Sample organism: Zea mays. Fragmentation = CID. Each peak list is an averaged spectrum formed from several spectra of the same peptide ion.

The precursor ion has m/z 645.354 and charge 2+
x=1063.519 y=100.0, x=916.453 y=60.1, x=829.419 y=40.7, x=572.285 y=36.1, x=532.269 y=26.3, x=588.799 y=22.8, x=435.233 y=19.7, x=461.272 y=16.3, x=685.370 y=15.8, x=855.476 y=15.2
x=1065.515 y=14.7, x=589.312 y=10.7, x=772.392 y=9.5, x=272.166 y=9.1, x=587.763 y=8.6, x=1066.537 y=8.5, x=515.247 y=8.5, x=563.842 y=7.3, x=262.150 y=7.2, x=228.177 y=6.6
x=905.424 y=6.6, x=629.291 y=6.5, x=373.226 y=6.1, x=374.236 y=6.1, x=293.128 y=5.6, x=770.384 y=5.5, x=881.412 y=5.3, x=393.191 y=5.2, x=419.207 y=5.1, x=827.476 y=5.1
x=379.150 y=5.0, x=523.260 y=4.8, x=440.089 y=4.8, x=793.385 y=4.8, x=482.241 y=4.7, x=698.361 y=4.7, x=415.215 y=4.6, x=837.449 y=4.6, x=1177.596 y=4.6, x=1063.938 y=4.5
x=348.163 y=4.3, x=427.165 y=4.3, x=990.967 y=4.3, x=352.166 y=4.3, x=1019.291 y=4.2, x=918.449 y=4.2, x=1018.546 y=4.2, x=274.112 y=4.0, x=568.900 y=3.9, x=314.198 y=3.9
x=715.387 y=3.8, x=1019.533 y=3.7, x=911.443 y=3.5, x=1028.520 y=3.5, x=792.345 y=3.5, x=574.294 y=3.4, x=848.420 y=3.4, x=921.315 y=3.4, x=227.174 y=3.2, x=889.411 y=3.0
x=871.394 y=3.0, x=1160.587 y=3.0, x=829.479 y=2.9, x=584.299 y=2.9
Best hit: ILFSGSIHYPR - 0.99
Modifications: none
Elemental formula: C61H92N16O15
Calculated monoisotopic mass: 1288.6928 Da
Intensity explained: 65%
Bonds covered: 9 of 10
Explained peaks:
- b2, 227.174
- y2, 272.166
- b3, 374.236
- internal FSGS, 379.150
- y7^2, 415.215
- y3, 435.233
- b4, 461.272
- y9-H2O^2, 523.260
- y9^2, 532.269
- y4, 572.285
- y10^2, 588.799
- y5, 685.370
- y6, 772.392
- a8, 827.476
- y7, 829.419
- b8-H2O, 837.449
- b8, 855.476
- y8, 916.453
- b9, 1018.546
- b9 isotope, 1019.533
- y9, 1063.519